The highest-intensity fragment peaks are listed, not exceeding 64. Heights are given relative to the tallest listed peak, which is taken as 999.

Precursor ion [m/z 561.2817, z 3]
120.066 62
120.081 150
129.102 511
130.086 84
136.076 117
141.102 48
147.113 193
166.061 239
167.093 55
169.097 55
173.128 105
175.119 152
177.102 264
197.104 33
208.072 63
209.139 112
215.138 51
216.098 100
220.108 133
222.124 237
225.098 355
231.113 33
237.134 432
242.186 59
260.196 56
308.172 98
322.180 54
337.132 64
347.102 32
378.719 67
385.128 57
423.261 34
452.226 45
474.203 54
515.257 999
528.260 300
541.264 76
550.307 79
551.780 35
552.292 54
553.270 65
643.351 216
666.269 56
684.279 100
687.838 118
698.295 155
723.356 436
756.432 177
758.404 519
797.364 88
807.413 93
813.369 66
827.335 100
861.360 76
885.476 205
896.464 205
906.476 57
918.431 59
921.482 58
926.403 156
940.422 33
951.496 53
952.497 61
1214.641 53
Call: VHAC(cam)DTLELKPQDR (confidence 99%)
Elemental formula: C70H116N22O24S
Mass error: -1.2 ppm
Matched intensity: 45%
Organism: Homo sapiens
Measured neutral mass: 1680.823 Da
Residues the ladder does not order: P11-D13
Annotated peaks:
120.066 62 ?
120.081 150 ?
129.102 511 ?
130.086 84 ?
136.076 117 ?
141.102 48 ?
147.113 193 ?
166.061 239 ?
167.093 55 ?
169.097 55 ?
173.128 105 ?
175.119 152 y(1)
177.102 264 ?
197.104 33 ?
208.072 63 ?
209.139 112 a(2)
215.138 51 int(TL)
216.098 100 ?
220.108 133 ?
222.124 237 ?
225.098 355 ?
231.113 33 ?
237.134 432 b(2)
242.186 59 int(LK)
260.196 56 ?
308.172 98 b(3)
322.180 54 y(5)++
337.132 64 ?
347.102 32 int(AC(cam)D)
378.719 67 y(6)++
385.128 57 ?
423.261 34 ?
452.226 45 ?
474.203 54 ?
515.257 999 y(4)
528.260 300 y(13)+++
541.264 76 ?
550.307 79 y(9)++
551.780 35 ?
552.292 54 ?
553.270 65 ?
643.351 216 y(5)
666.269 56 b(6)-H2O
684.279 100 b(6)
687.838 118 y(11)++
698.295 155 ?
723.356 436 y(12)++
756.432 177 y(6)
758.404 519 ?
797.364 88 b(7)
807.413 93 ?
813.369 66 ?
827.335 100 ?
861.360 76 ?
885.476 205 y(7)
896.464 205 ?
906.476 57 ?
918.431 59 ?
921.482 58 ?
926.403 156 b(8)
940.422 33 ?
951.496 53 ?
952.497 61 ?
1214.641 53 y(10)

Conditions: Organism of origin: Homo sapiens. Conditions of this sample: run type: fraction series; strain: Hep3B; material: cells; health: hepatocellular carcinoma; method: Q Exactive, data-dependent LC-MS/MS; fraction: fraction 23. Which fragmentation method? HCD.